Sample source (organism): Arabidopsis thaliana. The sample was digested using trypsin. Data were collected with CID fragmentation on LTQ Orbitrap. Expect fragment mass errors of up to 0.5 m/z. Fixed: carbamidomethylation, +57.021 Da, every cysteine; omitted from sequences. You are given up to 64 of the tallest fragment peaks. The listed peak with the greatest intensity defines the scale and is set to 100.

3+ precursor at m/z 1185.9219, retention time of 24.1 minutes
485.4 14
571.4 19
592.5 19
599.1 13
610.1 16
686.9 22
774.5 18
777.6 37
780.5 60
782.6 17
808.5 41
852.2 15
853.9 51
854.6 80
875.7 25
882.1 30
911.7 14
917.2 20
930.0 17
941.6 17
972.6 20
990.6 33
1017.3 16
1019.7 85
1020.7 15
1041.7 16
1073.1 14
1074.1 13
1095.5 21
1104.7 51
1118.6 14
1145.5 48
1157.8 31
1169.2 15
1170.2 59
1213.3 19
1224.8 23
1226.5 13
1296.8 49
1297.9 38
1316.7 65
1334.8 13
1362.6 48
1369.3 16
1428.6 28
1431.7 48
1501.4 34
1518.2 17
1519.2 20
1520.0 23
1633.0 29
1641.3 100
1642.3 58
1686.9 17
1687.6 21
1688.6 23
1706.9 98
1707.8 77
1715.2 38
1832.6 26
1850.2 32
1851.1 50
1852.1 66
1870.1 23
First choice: (pyro)-QYFLGLEKGLAGSGNPAYPGGPFFNPLGFGKDEK
Match probability: 90%
Next best: none close
Monoisotopic mass: 3554.7511 Da
Explained intensity: 31%
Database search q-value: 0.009
From protein: Photosystem I chlorophyll a/b-binding protein 3-1, chloroplastic (LHCA3, Q9SY97)
Position in protein: 183-216
Organism: Arabidopsis thaliana
Precursor neutral mass: 3554.744 Da
Fragment annotation: 780.5 = y7, 990.6 = y9 +PL, 1104.7 = y10 +N, 1706.9 = y16, 1870.1 = y17 +Y, 592.5 = b5, 808.5 = b16++, 1686.9 = b17 +A, 1226.5 = b24++, 1519.2 = b30++, 972.6 = y9-H2O, 1019.7 = y19++ or b9, 1641.3 = b32++ or y32++, 1707.8 = y16 isotope